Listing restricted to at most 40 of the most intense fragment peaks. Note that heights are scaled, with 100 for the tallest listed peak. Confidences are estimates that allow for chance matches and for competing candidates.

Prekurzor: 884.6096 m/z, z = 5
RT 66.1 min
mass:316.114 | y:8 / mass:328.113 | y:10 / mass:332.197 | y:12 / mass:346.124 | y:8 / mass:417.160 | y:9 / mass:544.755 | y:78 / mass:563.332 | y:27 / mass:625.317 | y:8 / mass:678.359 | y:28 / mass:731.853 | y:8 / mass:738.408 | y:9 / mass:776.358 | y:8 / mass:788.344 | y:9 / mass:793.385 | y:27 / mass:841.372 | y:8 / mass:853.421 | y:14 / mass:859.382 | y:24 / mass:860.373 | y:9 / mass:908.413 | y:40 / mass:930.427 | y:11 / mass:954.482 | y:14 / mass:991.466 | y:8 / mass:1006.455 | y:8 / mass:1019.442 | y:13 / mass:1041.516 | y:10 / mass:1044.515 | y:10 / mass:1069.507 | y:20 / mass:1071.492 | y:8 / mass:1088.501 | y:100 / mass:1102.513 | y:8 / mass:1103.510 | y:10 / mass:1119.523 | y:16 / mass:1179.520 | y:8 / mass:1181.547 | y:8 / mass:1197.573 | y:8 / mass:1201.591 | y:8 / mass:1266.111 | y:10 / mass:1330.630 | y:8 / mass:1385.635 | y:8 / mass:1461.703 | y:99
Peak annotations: y4 563.332, y5 +D 678.359, y6 +D 793.385, y7 +D 908.413, y29+++ 1181.547, b3 +LFA 332.197, b9 1119.523, b11 +NP 1330.630, y6-NH3 776.358, b7-H2O 788.344, b8-H2O 859.382, int(AED) 316.114, int(EDT-H2O) 328.113, int(EDT) 346.124, int(AEDT) 417.160
Match: LFAEDTEAK(glut)NPFSTQDTDLDLEMLAPYIPMDDDFQLR (0.35)
Observed mass: 4418.012 Da

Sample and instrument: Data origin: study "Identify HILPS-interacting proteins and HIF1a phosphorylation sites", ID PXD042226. Sampled organism(s): Homo sapiens. Experimental condition: material: in vitro kinase reaction (recombinant GST-HIF1a); treatment: kinase: PLK1 T210D (active). Digest: trypsin. How were the spectra acquired? On Q Exactive, using HCD.